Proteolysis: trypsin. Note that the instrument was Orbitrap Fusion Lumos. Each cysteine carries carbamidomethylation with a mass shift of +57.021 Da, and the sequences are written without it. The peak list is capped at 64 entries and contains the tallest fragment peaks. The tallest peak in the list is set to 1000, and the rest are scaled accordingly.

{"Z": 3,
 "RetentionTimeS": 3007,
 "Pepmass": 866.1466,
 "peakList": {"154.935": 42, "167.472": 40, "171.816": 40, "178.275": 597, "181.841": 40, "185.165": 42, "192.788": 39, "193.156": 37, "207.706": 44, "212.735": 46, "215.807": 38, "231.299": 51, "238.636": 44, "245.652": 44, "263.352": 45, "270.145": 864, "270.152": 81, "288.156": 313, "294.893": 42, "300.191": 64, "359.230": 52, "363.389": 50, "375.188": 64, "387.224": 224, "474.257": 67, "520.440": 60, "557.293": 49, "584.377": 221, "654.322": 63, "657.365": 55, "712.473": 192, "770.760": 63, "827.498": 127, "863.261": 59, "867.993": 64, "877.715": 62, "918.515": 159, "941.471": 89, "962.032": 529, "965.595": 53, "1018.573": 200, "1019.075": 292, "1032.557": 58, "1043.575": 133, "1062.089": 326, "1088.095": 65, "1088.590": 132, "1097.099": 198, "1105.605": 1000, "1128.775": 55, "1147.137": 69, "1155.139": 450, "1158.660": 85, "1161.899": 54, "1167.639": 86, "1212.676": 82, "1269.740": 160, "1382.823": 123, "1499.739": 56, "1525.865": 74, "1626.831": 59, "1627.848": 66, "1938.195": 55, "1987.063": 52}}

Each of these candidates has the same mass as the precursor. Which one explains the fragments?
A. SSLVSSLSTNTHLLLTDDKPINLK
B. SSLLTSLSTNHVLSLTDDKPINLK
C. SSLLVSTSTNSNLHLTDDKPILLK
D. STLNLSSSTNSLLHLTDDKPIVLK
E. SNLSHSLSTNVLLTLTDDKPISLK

Option A: SSLVSSLSTNTHLLLTDDKPINLK. Compare the matched b and y ions: 16 for A, 6 for B, 2 for C, 0 for D and 0 for E.

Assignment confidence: 99%
Fragment annotation:
584.377: y5
712.473: y6
827.498: y7
1043.575: y9
1269.740: y11
1382.823: y12
867.993: y15++
918.515: y16++
962.032: y17++
1018.573: y18++
1062.089: y19++
1105.605: y20++
1155.139: y21++
288.156: b3
387.224: b4
474.257: b5
1097.099: y20-NH3++
270.145: b3-H2O
359.230: a4
300.191: int SLV
375.188: int SSLS
1019.075: y18++ iso1